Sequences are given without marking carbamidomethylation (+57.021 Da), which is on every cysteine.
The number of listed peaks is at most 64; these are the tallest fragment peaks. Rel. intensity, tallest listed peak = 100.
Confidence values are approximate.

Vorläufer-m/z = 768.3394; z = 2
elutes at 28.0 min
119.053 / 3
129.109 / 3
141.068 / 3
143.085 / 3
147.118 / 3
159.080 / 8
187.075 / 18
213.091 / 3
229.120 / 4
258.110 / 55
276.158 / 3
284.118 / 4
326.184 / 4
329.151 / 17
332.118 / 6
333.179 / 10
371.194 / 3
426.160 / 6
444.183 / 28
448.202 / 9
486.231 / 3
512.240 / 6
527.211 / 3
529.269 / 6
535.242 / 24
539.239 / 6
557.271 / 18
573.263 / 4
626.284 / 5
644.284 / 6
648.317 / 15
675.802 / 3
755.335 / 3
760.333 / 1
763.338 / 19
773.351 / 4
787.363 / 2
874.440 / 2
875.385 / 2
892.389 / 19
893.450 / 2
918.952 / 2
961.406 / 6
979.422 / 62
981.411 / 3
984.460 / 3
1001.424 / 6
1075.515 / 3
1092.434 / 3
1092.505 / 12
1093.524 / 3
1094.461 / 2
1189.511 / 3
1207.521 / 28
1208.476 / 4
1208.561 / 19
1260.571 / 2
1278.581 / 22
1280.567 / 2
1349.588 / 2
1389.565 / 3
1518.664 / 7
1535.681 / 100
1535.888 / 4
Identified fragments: y2 276.16 | y3 333.18 | y4 448.20 | y5 535.24 | y6 648.32 | y7 763.34 | y8 892.39 | y9 979.42 | y10 1092.51 | y11 1207.52 | y12 1278.58 | y13 1349.59 | b3 258.11 | b4 329.15 | b7 644.28 | b10 1001.42 | b14 1389.57 | y9-H2O 961.41 | y11-H2O 1189.51 | y12-H2O 1260.57 | b5-H2O 426.16 | b6-H2O 539.24 | b7-H2O 626.28 | b8-H2O 755.34 | internal DL 229.12 | internal AADL 371.19
Best hit: DAAADLSEDLSDGEK [0.99]
Calculated monoisotopic mass: 1534.6635 Da; Explained intensity: 54%; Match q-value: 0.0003; Observed mass: 1534.664 Da; Residues whose order the peaks leave open: D1-A2

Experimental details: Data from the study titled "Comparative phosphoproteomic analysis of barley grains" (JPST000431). Proteolysis: trypsin. MS used: TripleTOF 5600.